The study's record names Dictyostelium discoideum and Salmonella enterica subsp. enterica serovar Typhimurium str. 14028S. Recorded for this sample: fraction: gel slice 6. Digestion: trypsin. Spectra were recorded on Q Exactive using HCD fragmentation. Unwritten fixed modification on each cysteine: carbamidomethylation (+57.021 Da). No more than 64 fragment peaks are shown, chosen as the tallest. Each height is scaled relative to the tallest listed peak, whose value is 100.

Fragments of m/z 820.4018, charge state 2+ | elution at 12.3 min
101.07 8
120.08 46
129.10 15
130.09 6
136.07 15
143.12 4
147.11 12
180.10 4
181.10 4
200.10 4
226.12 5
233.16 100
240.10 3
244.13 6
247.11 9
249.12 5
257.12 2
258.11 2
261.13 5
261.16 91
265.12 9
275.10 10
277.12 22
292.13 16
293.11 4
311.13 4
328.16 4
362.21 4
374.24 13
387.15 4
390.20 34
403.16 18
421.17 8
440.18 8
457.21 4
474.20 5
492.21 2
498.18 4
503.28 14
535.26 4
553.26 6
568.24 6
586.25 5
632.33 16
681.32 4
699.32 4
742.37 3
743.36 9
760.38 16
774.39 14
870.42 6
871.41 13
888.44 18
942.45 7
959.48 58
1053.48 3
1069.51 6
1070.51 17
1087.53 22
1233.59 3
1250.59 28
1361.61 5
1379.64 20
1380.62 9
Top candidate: LFEYQAQQEELNK
Posterior probability: 99%
PTMs: none; Molecular formula: C73H110N18O25; Share of listed intensity explained: 88%; Bond coverage: 11 of 12; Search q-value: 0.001; From protein: Enoyl-CoA hydratase/isomerase domain-containing protein (DDB_G0287741, Q54JY1); Residues: 51-63; Order taken from the database: L1-F2
Ion assignments:
101.07,imm(Q)
120.08,imm(F)
129.10,y1-H2O+
130.09,y1-NH3+
136.07,imm(Y)
147.11,y1+
200.10,int. QA
233.16,a2+
240.10,int. QE-H2O
244.13,y2-NH3+
249.12,int. FE-CO
257.12,int. QQ
258.11,int. QE
261.16,b2+
265.12,int. EY-CO
275.10,int. EY-H2O
277.12,int. FE
292.13,int. YQ
293.11,int. EY
328.16,int. QAQ
362.21,a3+
374.24,y3+
387.15,int. QEE
390.20,b3+
403.16,int. EYQ-H2O
421.17,int. EYQ
457.21,int. AQQE
492.21,int. EYQA
503.28,y4+
553.26,b4+
568.24,int. FEYQ
632.33,y5+
681.32,b5+
742.37,y6-H2O+
743.36,y6-NH3+
760.38,y6+
870.42,y7-H2O+
871.41,y7-NH3+
888.44,y7+
942.45,y8-NH3+
959.48,y8+
1069.51,y9-H2O+
1070.51,y9-NH3+
1087.53,y9+
1250.59,y10+
1379.64,b11+